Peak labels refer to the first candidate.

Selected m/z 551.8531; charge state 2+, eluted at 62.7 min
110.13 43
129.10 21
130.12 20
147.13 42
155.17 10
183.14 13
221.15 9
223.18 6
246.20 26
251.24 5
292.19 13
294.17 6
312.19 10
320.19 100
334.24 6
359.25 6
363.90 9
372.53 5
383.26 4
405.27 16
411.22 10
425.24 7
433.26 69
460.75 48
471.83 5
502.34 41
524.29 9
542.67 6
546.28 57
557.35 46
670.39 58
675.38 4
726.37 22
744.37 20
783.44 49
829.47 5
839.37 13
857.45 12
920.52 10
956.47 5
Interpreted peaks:
* 147.13 = y1
* 246.20 = y2
* 359.25 = y3
* 557.35 = y5
* 670.39 = y6
* 783.44 = y7
* 920.52 = y8
* 460.75 = y8 2+
* 183.14 = b2
* 320.19 = b3
* 433.26 = b4
* 546.28 = b5
* 744.37 = b7
* 857.45 = b8
* 956.47 = b9
* 129.10 = y1-H2O
* 383.26 = y7-H2O 2+
* 726.37 = b7-H2O
* 155.17 = a2
* 292.19 = a3
* 405.27 = a4
* 829.47 = a8
* 110.13 = imm(H)
Putative peptide: (+26.02)-VGHILPTLVK (prob. 70%)

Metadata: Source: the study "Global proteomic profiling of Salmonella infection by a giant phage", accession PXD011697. The sample originates from Salmonella phage SPN3US. The sample: material: cells; medium: M9CA medium with glucose. Digestion of the proteins employed trypsin. Spectra were acquired on Orbitrap Fusion Lumos. Fragment masses are of low resolution, good to about 0.5 m/z.